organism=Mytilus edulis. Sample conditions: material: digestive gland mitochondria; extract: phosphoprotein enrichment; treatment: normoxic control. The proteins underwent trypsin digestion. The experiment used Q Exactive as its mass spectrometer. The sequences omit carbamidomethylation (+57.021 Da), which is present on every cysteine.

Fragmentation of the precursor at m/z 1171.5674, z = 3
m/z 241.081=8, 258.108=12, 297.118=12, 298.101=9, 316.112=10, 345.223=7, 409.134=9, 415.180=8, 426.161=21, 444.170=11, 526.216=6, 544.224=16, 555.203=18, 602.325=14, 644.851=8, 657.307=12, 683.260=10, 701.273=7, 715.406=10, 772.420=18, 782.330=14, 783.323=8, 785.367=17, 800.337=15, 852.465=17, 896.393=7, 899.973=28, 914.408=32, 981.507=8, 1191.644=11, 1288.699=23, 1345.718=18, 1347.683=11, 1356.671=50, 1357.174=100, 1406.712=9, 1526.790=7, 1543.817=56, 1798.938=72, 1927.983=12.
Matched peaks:
- 1357.17: y25^2+i
- 1798.94: y17
- 1543.82: y14
- 1356.67: y25^2
- 899.97: y17^2
- 1288.70: y11
- 426.16: b4-H2O
- 555.20: b5-H2O
- 1345.72: y12
- 852.47: y7
- 544.22: internal-PSTEE
- 800.34: b7
- 782.33: b7-H2O
- 602.33: y5
- 258.11: b2
- 657.31: internal-PSTEEL
- 297.12: b3-H2O
- 1927.98: y18
- 444.17: b4
- 1191.64: y10
- 715.41: y6
- 683.26: b6-H2O
- 316.11: internal-GEE
- 298.10: b3-NH3
- 644.85: y11^2
- 981.51: y8
- 241.08: b2-NH3
- 415.18: internal-PSTE
- 345.22: y3
- 701.27: b6
- 1526.79: y14-NH3
Possible identities: {"EQGEEQVPSTEELQEPGTPTGPPLEHIQEIGR isolated at M+1": 0.90}
Modifications: none
Formula: C149H235N41O57
Monoisotopic mass: 3510.6751 Da
Share of listed intensity explained: 84%
Bond coverage: 15 of 31
Source protein: BAX (MEDL_7787, A0A8S3Q714)
Position in protein: 48-79
Organism: Mytilus edulis
Stretches of unproven order: E1-Q2, G3-E4, E5-Q6, P8-Q14, P16-T18, P19-T20, P23-L24, Q28-E29, I30-R32